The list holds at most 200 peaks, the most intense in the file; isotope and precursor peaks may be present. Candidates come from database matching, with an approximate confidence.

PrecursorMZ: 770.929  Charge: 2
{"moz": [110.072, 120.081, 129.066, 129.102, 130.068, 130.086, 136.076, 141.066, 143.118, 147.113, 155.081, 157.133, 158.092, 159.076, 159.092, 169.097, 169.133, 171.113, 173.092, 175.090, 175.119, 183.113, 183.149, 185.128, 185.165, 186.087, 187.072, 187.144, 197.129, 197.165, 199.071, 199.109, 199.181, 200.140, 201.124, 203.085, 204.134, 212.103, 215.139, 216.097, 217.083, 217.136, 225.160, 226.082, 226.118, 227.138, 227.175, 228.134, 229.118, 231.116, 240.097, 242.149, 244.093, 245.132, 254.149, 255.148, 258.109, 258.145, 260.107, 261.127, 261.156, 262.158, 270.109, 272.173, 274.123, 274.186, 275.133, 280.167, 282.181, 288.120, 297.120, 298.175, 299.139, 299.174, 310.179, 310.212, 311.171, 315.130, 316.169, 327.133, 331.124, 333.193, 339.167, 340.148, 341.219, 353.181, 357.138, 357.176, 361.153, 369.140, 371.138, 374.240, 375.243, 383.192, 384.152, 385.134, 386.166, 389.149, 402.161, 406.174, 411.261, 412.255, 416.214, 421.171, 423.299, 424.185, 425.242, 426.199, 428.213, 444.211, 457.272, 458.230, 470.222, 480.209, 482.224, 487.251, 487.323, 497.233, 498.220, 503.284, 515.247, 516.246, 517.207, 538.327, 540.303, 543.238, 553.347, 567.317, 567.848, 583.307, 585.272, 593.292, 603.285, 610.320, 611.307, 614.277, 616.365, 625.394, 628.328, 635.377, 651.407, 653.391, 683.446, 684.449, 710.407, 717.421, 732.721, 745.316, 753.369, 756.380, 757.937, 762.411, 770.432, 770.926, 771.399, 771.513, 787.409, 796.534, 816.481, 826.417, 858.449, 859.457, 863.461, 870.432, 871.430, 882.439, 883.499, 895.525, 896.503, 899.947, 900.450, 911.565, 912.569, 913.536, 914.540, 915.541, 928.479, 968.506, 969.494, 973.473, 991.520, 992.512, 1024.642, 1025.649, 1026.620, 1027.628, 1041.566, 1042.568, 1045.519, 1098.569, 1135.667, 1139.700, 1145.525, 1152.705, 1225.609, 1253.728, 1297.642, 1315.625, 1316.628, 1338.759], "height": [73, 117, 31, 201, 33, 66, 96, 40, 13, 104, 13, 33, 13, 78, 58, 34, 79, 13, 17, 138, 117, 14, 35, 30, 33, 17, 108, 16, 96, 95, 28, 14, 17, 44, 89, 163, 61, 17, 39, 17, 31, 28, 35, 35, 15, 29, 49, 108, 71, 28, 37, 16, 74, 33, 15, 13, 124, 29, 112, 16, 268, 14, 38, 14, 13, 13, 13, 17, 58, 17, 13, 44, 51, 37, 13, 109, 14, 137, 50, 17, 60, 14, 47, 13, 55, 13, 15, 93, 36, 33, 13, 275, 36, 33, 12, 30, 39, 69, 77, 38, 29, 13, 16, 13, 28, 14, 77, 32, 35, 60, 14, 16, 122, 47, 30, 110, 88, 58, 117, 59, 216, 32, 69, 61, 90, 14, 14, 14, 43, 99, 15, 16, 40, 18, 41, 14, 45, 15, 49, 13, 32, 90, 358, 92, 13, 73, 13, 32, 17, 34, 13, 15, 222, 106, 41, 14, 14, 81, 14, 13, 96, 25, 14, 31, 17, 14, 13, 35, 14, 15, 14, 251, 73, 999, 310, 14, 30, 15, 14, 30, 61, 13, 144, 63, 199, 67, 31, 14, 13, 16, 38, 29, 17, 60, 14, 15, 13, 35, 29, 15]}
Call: MAGEQIDIPVIIGGK
Probability: 90%
Calculated mass: 1539.8331 Da; Matched intensity: 35%; Cleavages seen: 12 of 14; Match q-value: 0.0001; Source protein: L-glutamate gamma-semialdehyde dehydrogenase (pruA, Q1CZZ5); Residues: 36-50; Order not shown by the fragments: M1-A2, P9-V10
Explained peaks:
m/z 147.113: y1
m/z 204.134: y2
m/z 261.156: y3
m/z 374.240: y4
m/z 487.323: y5
m/z 683.446: y7
m/z 796.534: y8
m/z 911.565: y9
m/z 1024.642: y10
m/z 1152.705: y11
m/z 1338.759: y13
m/z 203.085: b2
m/z 260.107: b3
m/z 389.149: b4
m/z 517.207: b5
m/z 745.316: b7
m/z 129.102: y1-H2O
m/z 130.086: y1-NH3
m/z 1135.667: y11-NH3
m/z 567.848: y11-H2O++
m/z 371.138: b4-H2O
m/z 175.090: a2
m/z 361.153: a4
m/z 762.411: parent-NH3++
m/z 770.926: parent++
m/z 228.134: int. IGG
m/z 240.097: int. AGE-H2O
m/z 258.109: int. AGE
m/z 297.120: int. GEQ-H2O
m/z 310.212: int. IPV
m/z 315.130: int. GEQ
m/z 341.219: int. IIGG
m/z 357.176: int. QID
m/z 386.166: int. AGEQ
m/z 423.299: int. IPVI
m/z 425.242: int. DIPV
m/z 428.213: int. GEQI
m/z 262.158: y3 iso1
m/z 375.243: y4 iso1
m/z 684.449: y7 iso1
m/z 912.569: y9 iso1
m/z 1025.649: y10 iso1

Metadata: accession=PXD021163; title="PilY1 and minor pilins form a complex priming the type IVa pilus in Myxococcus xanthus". Sample source (organism): Myxococcus xanthus DK 1622. Proteolysis: trypsin. Run on Q Exactive.